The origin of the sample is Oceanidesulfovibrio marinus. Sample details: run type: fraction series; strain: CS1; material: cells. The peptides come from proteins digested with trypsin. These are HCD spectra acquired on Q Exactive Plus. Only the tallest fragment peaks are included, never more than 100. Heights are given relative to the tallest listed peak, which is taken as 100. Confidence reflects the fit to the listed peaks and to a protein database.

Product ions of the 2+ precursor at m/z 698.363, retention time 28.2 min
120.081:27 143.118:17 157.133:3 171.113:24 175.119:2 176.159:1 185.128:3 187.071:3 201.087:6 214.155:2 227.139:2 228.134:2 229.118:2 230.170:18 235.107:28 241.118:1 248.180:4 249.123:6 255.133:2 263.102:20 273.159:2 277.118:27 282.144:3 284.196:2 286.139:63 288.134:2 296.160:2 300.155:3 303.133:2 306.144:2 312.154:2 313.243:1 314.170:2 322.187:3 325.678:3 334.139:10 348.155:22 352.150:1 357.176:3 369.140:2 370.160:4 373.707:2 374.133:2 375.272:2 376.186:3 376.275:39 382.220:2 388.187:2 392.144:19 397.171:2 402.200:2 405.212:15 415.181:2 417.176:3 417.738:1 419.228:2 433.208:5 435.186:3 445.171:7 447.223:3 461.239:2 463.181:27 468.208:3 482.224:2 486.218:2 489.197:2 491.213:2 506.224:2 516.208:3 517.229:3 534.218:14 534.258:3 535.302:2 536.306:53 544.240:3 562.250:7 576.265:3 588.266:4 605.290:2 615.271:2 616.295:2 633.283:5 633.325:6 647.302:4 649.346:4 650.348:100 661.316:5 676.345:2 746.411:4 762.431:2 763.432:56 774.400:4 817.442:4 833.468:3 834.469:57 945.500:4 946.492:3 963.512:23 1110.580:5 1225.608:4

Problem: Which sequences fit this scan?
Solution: VADFEALNC[Carbamidomethyl]K[TMT6plex] - 0.99

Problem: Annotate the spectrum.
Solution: 376.275 -> y1 +K[TMT6plex]; 536.306 -> y2 +C[Carbamidomethyl]; 650.348 -> y3 +N; 763.432 -> y4 +L; 834.469 -> y5 +A; 417.738 -> y5(2+); 963.512 -> y6 +E; 1110.580 -> y7 +F; 1225.608 -> y8 +D; 171.113 -> b2 +VA; 286.139 -> b3 +D; 433.208 -> b4 +F; 562.250 -> b5 +E; 633.283 -> b6 +A; 633.325 -> y3-NH3; 746.411 -> y4-NH3; 817.442 -> y5-NH3; 945.500 -> y6-H2O; 946.492 -> y6-NH3; 544.240 -> b5-H2O; 615.271 -> b6-H2O; 143.118 -> a2; 405.212 -> a4; 534.258 -> a5; 605.290 -> a6; 157.133 -> int AL-CO; 185.128 -> int AL; 187.071 -> int AD; 201.087 -> int EA; 228.134 -> int LN; 235.107 -> int DF-CO; 249.123 -> int FE-CO; 263.102 -> int DF; 277.118 -> int FE; 296.160 -> int EAL-H2O; 314.170 -> int EAL; 334.139 -> int ADF; 348.155 -> int FEA; 374.133 -> int DFE-H2O; 392.144 -> int DFE; 461.239 -> int FEAL; 463.181 -> int ADFE; 120.081 -> immonium F; 230.170 -> tag ion